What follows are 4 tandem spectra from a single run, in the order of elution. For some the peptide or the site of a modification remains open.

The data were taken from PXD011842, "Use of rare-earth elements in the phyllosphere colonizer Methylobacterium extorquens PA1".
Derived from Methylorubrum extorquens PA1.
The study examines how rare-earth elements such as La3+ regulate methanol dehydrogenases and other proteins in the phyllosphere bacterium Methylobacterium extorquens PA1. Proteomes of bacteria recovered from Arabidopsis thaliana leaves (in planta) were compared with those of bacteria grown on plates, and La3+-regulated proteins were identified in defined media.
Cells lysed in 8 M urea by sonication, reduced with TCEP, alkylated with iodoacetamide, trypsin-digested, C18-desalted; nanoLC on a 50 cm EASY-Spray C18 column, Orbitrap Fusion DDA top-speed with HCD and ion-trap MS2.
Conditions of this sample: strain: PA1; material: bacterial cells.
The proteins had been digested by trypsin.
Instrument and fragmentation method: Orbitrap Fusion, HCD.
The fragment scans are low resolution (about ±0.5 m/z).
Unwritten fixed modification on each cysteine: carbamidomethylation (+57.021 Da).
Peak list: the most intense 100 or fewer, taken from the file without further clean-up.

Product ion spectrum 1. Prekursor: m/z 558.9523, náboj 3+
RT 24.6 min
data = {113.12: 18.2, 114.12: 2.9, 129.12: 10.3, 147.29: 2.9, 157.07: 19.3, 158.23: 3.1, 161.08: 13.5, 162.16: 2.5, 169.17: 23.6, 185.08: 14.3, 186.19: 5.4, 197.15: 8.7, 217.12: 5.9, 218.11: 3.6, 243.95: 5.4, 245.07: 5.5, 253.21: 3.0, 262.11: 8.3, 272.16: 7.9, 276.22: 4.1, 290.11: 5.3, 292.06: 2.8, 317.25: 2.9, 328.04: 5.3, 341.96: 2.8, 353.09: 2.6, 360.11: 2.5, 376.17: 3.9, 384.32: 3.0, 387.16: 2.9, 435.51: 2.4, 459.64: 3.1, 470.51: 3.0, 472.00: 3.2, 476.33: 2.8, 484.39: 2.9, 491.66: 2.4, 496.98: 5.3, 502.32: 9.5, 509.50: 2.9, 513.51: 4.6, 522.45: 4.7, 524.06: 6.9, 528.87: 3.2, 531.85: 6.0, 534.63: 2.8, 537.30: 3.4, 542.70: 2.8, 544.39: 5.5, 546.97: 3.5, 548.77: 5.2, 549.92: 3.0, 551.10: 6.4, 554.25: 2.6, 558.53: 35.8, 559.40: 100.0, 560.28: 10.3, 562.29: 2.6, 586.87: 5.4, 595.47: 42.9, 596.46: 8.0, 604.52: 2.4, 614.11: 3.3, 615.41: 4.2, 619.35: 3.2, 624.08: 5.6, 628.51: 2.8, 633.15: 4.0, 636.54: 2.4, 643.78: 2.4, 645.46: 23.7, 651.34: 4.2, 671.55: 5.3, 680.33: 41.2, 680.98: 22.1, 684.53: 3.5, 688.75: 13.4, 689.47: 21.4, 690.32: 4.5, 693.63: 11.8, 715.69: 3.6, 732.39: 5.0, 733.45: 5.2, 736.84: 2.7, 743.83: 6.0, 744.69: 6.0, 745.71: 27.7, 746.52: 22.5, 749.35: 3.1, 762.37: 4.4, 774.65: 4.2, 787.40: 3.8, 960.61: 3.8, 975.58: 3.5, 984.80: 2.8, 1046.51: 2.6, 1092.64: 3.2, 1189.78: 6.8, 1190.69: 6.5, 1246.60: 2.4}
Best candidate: no peptide assigned

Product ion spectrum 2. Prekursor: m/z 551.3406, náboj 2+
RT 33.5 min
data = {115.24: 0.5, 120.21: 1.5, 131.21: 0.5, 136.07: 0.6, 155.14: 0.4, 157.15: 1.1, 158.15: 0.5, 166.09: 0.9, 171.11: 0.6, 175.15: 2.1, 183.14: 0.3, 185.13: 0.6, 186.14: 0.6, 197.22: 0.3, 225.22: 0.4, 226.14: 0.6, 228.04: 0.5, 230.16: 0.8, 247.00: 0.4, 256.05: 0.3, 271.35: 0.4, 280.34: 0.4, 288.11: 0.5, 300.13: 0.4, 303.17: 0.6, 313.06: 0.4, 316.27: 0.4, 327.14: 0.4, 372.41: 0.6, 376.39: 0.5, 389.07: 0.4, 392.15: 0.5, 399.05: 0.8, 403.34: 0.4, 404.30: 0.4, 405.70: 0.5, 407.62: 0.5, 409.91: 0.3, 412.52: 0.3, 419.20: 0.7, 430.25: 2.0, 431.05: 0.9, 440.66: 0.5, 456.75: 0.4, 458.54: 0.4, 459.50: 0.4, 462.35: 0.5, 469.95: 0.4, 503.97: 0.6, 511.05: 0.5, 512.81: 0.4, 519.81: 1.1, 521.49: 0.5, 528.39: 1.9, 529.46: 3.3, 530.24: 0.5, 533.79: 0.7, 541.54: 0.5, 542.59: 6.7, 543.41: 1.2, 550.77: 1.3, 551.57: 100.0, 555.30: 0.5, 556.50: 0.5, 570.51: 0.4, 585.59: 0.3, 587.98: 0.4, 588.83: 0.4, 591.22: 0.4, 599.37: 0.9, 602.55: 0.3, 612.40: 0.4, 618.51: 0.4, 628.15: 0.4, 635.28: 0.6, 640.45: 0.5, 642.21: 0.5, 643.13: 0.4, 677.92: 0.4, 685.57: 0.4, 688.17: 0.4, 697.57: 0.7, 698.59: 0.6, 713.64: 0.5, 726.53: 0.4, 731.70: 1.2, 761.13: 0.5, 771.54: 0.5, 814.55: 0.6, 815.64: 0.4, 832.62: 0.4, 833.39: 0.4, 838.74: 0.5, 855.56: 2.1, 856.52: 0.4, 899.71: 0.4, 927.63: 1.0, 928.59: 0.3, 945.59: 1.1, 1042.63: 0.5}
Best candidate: RLTITGATLR (confident, 99%)
Assigned peaks:
ion	m/z
y1-H2O	157.15
y1	175.15
y2	288.11
precursor-H2O²⁺	542.59
y6	618.51
y7	731.70
b8	814.55
y8	832.62
b9	927.63
b9+i	928.59
y9	945.59

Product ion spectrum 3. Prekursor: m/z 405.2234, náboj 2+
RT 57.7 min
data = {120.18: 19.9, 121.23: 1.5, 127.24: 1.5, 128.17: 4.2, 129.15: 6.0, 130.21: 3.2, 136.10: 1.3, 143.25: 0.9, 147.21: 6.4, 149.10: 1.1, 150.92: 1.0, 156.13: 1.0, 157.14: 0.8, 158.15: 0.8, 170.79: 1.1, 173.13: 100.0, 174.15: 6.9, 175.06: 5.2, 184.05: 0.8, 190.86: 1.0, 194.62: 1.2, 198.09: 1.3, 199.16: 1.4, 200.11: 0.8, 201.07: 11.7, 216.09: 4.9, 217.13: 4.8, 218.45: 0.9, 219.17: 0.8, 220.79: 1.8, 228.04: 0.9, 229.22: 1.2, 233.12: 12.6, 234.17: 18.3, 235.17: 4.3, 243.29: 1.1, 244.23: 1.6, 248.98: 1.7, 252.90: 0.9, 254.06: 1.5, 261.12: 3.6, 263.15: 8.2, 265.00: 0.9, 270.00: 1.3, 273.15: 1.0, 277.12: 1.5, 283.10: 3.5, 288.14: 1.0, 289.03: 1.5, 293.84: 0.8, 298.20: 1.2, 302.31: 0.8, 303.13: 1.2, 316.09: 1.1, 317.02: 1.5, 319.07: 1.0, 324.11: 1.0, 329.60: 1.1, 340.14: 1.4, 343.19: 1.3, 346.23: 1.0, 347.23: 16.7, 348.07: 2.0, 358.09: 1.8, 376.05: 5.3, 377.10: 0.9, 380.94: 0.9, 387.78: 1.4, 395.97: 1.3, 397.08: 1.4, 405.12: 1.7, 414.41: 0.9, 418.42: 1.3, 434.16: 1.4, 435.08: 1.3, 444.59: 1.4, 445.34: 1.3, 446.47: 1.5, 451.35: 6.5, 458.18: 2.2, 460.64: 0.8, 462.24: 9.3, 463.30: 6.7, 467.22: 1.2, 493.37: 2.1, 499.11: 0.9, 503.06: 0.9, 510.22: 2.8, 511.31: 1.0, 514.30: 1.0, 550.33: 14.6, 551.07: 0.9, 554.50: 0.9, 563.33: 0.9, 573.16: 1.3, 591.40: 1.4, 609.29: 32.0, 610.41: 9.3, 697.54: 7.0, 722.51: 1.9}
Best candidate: unassigned

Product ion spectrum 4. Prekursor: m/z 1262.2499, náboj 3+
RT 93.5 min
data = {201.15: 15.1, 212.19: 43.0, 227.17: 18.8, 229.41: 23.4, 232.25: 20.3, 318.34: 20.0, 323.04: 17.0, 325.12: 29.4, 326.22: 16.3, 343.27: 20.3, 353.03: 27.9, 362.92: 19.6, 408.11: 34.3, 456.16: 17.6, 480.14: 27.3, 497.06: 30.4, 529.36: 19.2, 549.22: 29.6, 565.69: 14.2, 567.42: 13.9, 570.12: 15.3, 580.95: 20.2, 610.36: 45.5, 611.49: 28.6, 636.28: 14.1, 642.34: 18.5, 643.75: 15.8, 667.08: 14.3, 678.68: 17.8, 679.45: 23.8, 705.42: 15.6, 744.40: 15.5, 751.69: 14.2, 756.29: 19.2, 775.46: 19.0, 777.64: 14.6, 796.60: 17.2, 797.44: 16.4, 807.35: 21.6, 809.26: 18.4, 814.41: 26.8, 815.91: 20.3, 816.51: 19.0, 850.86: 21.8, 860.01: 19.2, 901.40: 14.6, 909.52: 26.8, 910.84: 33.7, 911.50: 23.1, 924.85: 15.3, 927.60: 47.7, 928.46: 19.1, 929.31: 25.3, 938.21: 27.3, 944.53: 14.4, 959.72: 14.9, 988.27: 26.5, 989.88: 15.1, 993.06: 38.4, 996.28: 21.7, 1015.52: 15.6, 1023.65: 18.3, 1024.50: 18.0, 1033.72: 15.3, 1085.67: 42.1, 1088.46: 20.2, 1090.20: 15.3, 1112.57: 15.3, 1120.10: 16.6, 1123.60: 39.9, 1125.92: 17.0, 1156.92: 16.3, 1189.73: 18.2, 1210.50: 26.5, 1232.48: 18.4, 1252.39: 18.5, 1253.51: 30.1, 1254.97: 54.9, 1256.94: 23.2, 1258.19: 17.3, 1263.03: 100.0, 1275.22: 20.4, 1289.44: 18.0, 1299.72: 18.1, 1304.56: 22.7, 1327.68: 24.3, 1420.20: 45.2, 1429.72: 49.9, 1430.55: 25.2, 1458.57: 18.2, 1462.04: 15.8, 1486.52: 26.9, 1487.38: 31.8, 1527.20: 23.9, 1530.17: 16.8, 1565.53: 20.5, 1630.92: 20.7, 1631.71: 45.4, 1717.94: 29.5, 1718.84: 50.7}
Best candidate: no reliable match